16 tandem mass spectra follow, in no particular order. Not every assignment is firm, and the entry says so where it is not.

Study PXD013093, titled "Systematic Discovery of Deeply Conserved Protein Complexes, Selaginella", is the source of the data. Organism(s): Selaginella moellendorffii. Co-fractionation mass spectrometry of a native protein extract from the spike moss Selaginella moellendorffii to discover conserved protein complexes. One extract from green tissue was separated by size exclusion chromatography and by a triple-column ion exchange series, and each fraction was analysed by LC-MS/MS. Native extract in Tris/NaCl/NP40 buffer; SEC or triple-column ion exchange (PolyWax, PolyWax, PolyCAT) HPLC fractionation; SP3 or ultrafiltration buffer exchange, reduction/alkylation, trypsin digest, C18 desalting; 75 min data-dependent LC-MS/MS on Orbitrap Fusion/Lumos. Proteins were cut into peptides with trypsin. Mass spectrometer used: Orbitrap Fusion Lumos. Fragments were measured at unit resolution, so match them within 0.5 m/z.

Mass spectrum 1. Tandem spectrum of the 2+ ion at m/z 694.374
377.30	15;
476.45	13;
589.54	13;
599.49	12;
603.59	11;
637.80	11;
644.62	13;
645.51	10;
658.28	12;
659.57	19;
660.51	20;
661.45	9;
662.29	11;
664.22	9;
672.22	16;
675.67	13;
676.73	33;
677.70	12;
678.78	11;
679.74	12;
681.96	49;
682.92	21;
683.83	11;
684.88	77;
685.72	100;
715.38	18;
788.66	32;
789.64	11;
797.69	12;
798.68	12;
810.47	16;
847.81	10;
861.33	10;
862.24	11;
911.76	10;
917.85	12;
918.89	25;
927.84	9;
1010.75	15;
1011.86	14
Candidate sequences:
* VLEEQGAALVAMR at M+1: high, 98%
Bond coverage: 6 of 12
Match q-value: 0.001
Peak labels:
377.30 → y_3
476.45 → y_4
589.54 → y_5
660.51 → y_6
788.66 → y_8
644.62 → y_12^2
599.49 → b_5
798.68 → b_8
911.76 → b_9
1010.75 → b_10
684.88 → precursor-H2O^2
661.45 → y_6+i
789.64 → y_8+i

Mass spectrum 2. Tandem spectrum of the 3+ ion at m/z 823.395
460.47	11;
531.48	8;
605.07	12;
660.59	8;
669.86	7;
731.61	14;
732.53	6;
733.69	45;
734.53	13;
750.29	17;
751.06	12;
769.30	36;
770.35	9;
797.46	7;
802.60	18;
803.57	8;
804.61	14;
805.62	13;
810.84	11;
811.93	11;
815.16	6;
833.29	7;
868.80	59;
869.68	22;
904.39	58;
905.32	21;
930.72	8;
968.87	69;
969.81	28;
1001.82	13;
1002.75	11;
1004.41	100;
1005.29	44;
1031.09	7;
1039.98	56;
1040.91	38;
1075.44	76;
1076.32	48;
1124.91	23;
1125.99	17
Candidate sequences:
* AFVAAAEAAQAGAESTKDM(+15.99)QAQ(+0.98)AGR at M+1: low, 45%
* AFVAAAEAAQAGAESTKDM(+15.99)Q(+0.98)AQAGR at M+1: low, 45%
Peak labels for the leading candidate:
669.86 → y_12^2
769.30 → y_15^2
868.80 → y_17^2
904.39 → y_18^2
968.87 → y_19^2
1004.41 → y_20^2
1039.98 → y_21^2
1075.44 → y_22^2
460.47 → b_5
531.48 → b_6
660.59 → b_7
731.61 → b_8
802.60 → b_9
930.72 → b_10
1001.82 → b_11
1031.09 → y_21-H2O^2
732.53 → b_8+i
803.57 → b_9+i
1002.75 → b_11+i

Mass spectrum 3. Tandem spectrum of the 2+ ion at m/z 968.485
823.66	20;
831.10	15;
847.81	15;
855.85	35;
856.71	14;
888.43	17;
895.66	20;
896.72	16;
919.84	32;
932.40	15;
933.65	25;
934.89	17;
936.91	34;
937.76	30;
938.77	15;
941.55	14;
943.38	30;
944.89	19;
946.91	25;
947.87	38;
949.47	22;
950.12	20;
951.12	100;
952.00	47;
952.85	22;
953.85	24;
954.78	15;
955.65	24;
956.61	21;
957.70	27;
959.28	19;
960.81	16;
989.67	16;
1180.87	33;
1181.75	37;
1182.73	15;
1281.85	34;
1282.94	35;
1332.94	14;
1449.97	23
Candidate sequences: unknown

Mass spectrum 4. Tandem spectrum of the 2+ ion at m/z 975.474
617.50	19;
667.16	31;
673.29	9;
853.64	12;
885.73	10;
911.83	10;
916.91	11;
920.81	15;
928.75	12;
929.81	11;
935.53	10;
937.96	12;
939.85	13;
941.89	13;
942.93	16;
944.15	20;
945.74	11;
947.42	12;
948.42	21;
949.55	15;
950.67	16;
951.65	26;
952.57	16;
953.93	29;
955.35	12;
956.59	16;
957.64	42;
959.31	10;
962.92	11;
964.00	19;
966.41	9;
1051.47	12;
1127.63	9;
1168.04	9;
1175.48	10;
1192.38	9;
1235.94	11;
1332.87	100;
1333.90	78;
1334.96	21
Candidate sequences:
* LGGEFLPPSTPDANSAGYR at M+1: medium, 75%
Peak labels:
853.64 → y_8
950.67 → y_9
1051.47 → y_10
1235.94 → y_12
1332.87 → y_13
667.16 → y_13^2
617.50 → b_6
966.41 → precursor-H2O^2
1333.90 → y_13+i

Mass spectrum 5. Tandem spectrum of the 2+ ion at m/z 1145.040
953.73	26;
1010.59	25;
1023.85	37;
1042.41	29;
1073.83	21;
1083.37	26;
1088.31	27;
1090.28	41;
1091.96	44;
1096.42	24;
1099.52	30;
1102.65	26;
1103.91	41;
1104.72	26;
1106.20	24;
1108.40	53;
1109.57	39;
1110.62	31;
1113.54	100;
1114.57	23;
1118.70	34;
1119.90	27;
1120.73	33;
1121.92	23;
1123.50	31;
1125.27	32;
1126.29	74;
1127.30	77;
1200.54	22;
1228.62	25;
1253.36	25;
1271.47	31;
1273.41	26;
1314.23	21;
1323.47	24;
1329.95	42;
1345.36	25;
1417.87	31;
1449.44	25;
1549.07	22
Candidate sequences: unknown

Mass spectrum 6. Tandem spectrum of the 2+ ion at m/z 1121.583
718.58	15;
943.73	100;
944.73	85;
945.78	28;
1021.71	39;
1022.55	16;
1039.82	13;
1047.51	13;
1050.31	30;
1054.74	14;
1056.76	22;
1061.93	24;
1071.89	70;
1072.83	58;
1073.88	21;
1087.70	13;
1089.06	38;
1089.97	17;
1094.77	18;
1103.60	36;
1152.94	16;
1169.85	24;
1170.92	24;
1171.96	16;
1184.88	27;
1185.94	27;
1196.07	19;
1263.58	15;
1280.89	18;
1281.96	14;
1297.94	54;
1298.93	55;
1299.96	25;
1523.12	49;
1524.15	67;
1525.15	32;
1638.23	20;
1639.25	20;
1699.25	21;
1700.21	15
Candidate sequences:
* TM(+15.99)VQQNPQLLQPMLQELGR at M+2: very low, 30%
* TM(+15.99)VQQN(+0.98)PQLLQPMLQELGR at M+1: very low, 10%
* TM(+15.99)VQQNPQ(+0.98)LLQPMLQELGR at M+1: very low, 5%
* TM(+15.99)VQQNPQLLQPMLQ(+0.98)ELGR at M+1: very low, 5%
Peak labels for the leading candidate:
943.73 → y_8
1071.89 → y_9
1184.88 → y_10
1297.94 → y_11
1523.12 → y_13
718.58 → b_6
1056.76 → b_9
1169.85 → b_10
1054.74 → y_9-NH3
1039.82 → b_9-NH3
1280.89 → b_11-NH3
1072.83 → y_9+i
1281.96 → b_11-NH3+i
1298.93 → y_11+i

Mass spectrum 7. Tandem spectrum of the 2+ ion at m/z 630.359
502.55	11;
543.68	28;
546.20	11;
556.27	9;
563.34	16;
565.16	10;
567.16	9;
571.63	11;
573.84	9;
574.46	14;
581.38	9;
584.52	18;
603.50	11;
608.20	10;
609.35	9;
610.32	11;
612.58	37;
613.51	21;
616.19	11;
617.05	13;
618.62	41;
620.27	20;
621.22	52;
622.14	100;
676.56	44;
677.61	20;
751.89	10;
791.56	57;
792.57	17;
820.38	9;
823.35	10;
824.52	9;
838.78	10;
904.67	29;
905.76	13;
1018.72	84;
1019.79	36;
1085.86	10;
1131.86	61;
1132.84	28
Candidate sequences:
* KLNLDLW(+31.99)VAR: fairly high, 85%
Bond coverage: 7 of 9
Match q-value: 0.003
Peak labels:
563.34 → y_4
676.56 → y_5
791.56 → y_6
904.67 → y_7
1018.72 → y_8
1131.86 → y_9
584.52 → b_5
1085.86 → b_9
621.22 → precursor-H2O^2
677.61 → y_5+i
792.57 → y_6+i
905.76 → y_7+i
1019.79 → y_8+i
1132.84 → y_9+i

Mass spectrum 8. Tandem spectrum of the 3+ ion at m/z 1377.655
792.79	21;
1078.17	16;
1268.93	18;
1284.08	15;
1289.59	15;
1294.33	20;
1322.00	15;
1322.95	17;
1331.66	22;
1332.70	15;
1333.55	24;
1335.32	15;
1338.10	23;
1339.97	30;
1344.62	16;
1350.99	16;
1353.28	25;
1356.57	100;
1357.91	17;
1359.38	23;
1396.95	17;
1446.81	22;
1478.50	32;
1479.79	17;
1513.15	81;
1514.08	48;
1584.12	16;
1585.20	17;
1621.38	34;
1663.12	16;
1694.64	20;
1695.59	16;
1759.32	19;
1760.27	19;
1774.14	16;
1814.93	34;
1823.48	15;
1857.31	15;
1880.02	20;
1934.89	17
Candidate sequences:
* FPQIQEFSQAYGM(+15.99)TETTGLGASGEAPFGSAGLLTAN(+0.98)HEAK: medium, 70%
* FPQIQEFSQ(+0.98)AYGM(+15.99)TETTGLGASGEAPFGSAGLLTANHEAK: very low, 10%
* FPQIQEFSQAYGM(+15.99)TETTGLGASGEAPFGSAGLLTANHEAK at M+1: very low, 10%
Peak labels for the leading candidate:
1585.20 → y_16
1478.50 → y_30^2
1621.38 → y_33^2
1823.48 → y_36^2
1880.02 → y_37^2
1339.97 → b_11
1774.14 → b_15
1359.38 → y_28-H2O^2
1322.00 → b_11-H2O
1322.95 → b_11-NH3 or y_39-H2O^3
1396.95 → b_12 or y_29^2

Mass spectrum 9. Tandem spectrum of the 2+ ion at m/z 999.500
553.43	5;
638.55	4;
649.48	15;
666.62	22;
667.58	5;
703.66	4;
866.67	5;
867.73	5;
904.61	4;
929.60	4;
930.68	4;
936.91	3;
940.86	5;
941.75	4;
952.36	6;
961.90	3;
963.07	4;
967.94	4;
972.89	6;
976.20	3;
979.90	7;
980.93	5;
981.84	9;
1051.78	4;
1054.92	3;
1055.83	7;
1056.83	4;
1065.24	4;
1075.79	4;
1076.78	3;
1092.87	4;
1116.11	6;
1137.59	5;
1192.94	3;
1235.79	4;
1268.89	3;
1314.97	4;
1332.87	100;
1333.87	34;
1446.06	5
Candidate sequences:
* NPLDLLPPSPM(+15.99)VLDDW(+31.99)K: very low, 35%
Peak labels:
1051.78 → y_8
1235.79 → y_10
1332.87 → y_11
1446.06 → y_12
553.43 → b_5
666.62 → b_6
649.48 → b_6-NH3
929.60 → b_9-H2O
930.68 → b_9-NH3
638.55 → a_6
667.58 → b_6+i
1333.87 → y_11+i

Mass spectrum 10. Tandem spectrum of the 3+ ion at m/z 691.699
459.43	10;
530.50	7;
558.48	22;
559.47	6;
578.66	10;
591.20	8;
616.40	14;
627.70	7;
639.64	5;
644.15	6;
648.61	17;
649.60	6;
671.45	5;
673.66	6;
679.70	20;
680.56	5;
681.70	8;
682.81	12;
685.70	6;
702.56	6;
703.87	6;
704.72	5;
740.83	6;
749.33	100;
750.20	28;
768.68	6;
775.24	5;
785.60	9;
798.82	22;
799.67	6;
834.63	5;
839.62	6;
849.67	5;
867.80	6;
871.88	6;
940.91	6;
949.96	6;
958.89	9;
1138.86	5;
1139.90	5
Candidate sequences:
* EPIHVPIAIGEMHGATMLR at M+1: fairly high, 90%
Bond coverage: 9 of 18
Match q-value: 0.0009
Peak labels:
591.20 → y_5
648.61 → y_6
785.60 → y_7
644.15 → y_12^2
749.33 → y_14^2
798.82 → y_15^2
578.66 → y_16^3
616.40 → y_17^3
673.66 → b_6
558.48 → b_5-H2O
839.62 → b_8-H2O
1138.86 → b_11-H2O
559.47 → b_5-H2O+i
649.60 → y_6+i

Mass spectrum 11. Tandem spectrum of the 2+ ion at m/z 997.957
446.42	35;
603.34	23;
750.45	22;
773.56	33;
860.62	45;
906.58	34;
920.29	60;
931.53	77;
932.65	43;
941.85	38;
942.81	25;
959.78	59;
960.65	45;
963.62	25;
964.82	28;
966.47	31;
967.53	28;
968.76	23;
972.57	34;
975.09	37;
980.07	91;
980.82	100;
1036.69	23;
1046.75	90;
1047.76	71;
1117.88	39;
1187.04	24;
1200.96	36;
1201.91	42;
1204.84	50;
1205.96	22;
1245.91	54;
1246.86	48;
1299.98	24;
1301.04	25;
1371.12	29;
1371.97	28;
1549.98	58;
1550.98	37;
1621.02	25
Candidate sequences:
* EAGFETDPLGDLDTETER: very low, 30%
Peak labels:
1245.91 → y_11
750.45 → b_7 or y_6
1246.86 → y_11+i

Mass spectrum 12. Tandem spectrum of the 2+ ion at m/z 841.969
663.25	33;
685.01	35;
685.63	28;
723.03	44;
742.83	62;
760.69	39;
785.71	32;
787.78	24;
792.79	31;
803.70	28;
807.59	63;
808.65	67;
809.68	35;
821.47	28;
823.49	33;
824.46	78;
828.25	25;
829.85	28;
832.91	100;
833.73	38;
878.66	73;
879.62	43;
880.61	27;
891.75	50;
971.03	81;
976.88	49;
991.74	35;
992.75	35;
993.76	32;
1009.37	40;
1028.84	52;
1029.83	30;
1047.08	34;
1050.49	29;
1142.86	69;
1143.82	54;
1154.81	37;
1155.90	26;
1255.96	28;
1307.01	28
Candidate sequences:
* VVDLLNHMATVLAASK at M+1: high, 99%
Bond coverage: 8 of 15
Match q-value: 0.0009
Peak labels:
760.69 → y_8
891.75 → y_9
1028.84 → y_10
1142.86 → y_11
1255.96 → y_12
685.01 → y_13^2
742.83 → y_14^2
1307.01 → b_12
832.91 → precursor-H2O^2
1029.83 → y_10+i
1143.82 → y_11+i

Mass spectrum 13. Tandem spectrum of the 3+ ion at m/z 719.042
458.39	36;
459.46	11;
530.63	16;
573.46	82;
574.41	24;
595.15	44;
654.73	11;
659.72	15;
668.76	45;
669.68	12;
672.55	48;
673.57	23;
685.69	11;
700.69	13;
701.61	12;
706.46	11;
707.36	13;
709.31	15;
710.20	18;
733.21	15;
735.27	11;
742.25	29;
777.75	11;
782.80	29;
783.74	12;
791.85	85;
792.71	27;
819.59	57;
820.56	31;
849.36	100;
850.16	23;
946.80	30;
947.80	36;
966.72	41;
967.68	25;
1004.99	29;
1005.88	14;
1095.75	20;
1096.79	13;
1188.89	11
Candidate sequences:
* VREFTLAEIEFFVDPVDK at M+1: high, 99%
Bond coverage: 8 of 17
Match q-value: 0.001
Peak labels:
458.39 → y_4
573.46 → y_5
672.55 → y_6
819.59 → y_7
966.72 → y_8
1095.75 → y_9
946.80 → b_8
530.63 → b_9^2
1188.89 → b_10
595.15 → b_10^2
668.76 → b_11^2
742.25 → b_12^2
791.85 → b_13^2
849.36 → b_14^2
1004.99 → b_17^2
659.72 → b_11-H2O^2
733.21 → b_12-H2O^2
782.80 → b_13-H2O^2
459.46 → y_4+i
574.41 → y_5+i
673.57 → y_6+i
820.56 → y_7+i
967.68 → y_8+i
1096.79 → y_9+i

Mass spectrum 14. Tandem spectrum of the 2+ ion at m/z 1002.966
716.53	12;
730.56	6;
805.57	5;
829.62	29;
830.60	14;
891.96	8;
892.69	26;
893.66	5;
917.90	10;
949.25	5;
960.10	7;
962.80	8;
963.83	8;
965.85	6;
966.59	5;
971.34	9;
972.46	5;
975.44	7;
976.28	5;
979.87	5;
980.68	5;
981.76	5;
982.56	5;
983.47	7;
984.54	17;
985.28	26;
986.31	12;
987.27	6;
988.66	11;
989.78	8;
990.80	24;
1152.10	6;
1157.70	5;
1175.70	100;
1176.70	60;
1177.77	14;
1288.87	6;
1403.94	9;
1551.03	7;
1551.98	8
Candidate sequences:
* AVLAVM(+15.99)DIPDASEEEQDR at M+1: high, 99%
Bond coverage: 8 of 17
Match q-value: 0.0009
Peak labels:
805.57 → y_6
892.69 → y_7
963.83 → y_8
1175.70 → y_10
1288.87 → y_11
1403.94 → y_12
1551.03 → y_13
917.90 → y_16^2
716.53 → b_7
829.62 → b_8
1157.70 → y_10-H2O
830.60 → b_8+i
893.66 → y_7+i
1176.70 → y_10+i
1551.98 → y_13+i

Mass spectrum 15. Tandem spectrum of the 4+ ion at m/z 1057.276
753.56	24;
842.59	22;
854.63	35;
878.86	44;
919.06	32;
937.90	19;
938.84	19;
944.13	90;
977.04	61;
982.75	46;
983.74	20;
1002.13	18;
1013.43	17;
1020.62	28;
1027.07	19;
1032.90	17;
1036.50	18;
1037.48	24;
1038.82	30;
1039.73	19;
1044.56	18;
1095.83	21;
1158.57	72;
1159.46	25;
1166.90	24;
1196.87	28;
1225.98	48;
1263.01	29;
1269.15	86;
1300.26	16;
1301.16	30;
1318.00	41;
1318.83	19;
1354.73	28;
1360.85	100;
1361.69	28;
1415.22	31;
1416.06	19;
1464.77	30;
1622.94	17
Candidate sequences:
* SDIPGHVYDVVNALPINAHPM(+15.99)TQLTAGVMALQTDSEFQK at M+2: low, 40%
* SDIPGHVYDVVNALPINAHPMTQLTAGVM(+15.99)ALQTDSEFQK at M+2: very low, 15%
Peak labels for the leading candidate:
753.56 → y_6
854.63 → y_7
982.75 → y_8
1095.83 → y_9
1166.90 → y_10
938.84 → b_18^2
1300.26 → b_24^2
1020.62 → b_29^3
983.74 → y_8+i

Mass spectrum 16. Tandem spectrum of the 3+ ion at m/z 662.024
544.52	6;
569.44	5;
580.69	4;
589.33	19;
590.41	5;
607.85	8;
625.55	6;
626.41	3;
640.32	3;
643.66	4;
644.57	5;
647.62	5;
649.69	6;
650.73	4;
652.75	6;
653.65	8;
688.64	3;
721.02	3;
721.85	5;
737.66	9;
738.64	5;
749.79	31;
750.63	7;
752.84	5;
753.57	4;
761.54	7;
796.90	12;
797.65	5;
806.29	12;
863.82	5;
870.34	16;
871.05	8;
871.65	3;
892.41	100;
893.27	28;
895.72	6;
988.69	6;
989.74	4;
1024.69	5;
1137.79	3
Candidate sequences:
* SLGDLGFSQEVIPAHVSVK at M+1: high, 98%
Bond coverage: 7 of 18
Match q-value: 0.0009
Peak labels:
569.44 → y_5
640.32 → y_6
737.66 → y_7
721.02 → y_13^2
749.79 → y_14^2
806.29 → y_15^2
892.41 → y_17^2
796.90 → y_15-H2O^2
589.33 → y_17-H2O^3 or y_17-NH3^3
738.64 → y_7+i